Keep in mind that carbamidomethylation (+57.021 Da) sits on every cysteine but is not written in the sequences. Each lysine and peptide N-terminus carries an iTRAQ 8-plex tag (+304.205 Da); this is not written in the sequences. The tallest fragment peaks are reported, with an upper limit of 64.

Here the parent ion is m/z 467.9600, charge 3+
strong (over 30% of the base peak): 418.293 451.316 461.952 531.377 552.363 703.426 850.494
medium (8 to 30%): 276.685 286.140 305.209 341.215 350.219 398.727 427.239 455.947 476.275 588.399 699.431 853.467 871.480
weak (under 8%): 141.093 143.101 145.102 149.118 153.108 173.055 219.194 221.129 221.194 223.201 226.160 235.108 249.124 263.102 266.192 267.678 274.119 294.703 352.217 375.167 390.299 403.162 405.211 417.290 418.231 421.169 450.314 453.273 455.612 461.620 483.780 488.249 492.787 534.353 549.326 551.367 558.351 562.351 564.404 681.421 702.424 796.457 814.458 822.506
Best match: IIGDFTK
ID confidence: 99%
Modifications: only the fixed ones; Calculated mass: 1400.8489 Da; Explained intensity: 84%; Observed mass: 1400.858 Da
Matched peaks: 173.055 [int. GD], 221.129 [int. FT-CO], 226.160 [y1^2], 235.108 [int. DF-CO], 249.124 [int. FT], 263.102 [int. DF], 267.678 [y2-H2O^2], 276.685 [y2^2], 286.140 [int. IGD], 305.209 [intact tag], 341.215 [y3-H2O^2], 350.219 [y3^2], 390.299 [a1], 398.727 [y4-H2O^2], 418.293 [b1], 421.169 [int. GDFT], 427.239 [y5-H2O^2], 451.316 [y1], 461.952 [p-H2O^3], 483.780 [y6-H2O^2], 492.787 [y6^2], 531.377 [b2], 534.353 [y2-H2O], 552.363 [y2], 588.399 [b3], 681.421 [y3-H2O], 699.431 [y3], 703.426 [b4], 814.458 [y4], 850.494 [b5], 853.467 [y5-H2O], 871.480 [y5]

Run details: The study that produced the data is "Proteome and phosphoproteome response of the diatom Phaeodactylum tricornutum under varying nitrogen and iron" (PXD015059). The sample comes from Phaeodactylum tricornutum. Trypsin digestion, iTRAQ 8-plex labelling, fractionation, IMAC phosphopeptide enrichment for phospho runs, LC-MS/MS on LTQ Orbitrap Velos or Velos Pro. Conditions of this sample: material: cells. Protease used: trypsin. Note that the instrument was LTQ Orbitrap Velos.